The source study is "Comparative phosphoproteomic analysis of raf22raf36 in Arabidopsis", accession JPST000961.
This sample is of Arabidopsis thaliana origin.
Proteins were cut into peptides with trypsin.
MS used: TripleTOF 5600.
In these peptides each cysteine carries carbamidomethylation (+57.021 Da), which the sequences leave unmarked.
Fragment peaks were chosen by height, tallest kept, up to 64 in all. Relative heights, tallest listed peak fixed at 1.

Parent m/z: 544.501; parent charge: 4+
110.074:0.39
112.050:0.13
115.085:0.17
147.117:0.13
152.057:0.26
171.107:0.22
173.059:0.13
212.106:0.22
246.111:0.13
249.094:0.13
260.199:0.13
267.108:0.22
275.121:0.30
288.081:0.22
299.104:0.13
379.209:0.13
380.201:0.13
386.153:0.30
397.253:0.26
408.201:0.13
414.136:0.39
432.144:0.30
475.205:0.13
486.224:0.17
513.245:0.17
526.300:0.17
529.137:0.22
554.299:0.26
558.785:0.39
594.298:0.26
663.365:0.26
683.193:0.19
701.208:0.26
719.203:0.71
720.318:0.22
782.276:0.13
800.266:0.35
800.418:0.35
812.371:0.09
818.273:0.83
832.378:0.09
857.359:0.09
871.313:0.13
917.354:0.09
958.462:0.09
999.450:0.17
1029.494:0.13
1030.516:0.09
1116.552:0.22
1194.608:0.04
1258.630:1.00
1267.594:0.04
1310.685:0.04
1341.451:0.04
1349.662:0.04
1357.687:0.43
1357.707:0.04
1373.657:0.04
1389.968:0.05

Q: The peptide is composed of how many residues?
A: The peptide is 22 residues long.

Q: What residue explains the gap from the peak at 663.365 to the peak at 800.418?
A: Gap of 137.053 observed, consistent with residue mass 137.059 for histidine (H).

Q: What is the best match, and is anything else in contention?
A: SGGDDDGDVVAASASAHHEHIK
Reliability: firm, 99%
Lower-ranked matches: none

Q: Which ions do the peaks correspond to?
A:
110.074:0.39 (imm H)
112.050:0.13 (none)
115.085:0.17 (none)
147.117:0.13 (none)
152.057:0.26 (none)
171.107:0.22 (none)
173.059:0.13 (none)
212.106:0.22 (none)
246.111:0.13 (none)
249.094:0.13 (none)
260.199:0.13 (y2)
267.108:0.22 (internal-HE)
275.121:0.30 (none)
288.081:0.22 (internal-GDD)
299.104:0.13 (b4-H2O)
379.209:0.13 (none)
380.201:0.13 (none)
386.153:0.30 (none)
397.253:0.26 (y3)
408.201:0.13 (none)
414.136:0.39 (none)
432.144:0.30 (b5)
475.205:0.13 (internal-AHHE)
486.224:0.17 (none)
513.245:0.17 (none)
526.300:0.17 (y4)
529.137:0.22 (none)
554.299:0.26 (none)
558.785:0.39 (y10²⁺)
594.298:0.26 (y11²⁺)
663.365:0.26 (y5)
683.193:0.19 (none)
701.208:0.26 (b8-H2O)
719.203:0.71 (b8)
720.318:0.22 (none)
782.276:0.13 (none)
800.266:0.35 (b9-H2O)
800.418:0.35 (y6)
812.371:0.09 (none)
818.273:0.83 (b9)
832.378:0.09 (none)
857.359:0.09 (none)
871.313:0.13 (none)
917.354:0.09 (b10)
958.462:0.09 (none)
999.450:0.17 (none)
1029.494:0.13 (none)
1030.516:0.09 (none)
1116.552:0.22 (y10)
1194.608:0.04 (none)
1258.630:1.00 (y12)
1267.594:0.04 (none)
1310.685:0.04 (none)
1341.451:0.04 (none)
1349.662:0.04 (none)
1357.687:0.43 (none)
1357.707:0.04 (y13)
1373.657:0.04 (none)
1389.968:0.05 (none)

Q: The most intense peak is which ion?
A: m/z 1258.630 represents y12, namely the last 12 residues (AASASAHHEHIK), charge 1+.

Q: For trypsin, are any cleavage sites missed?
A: None were missed.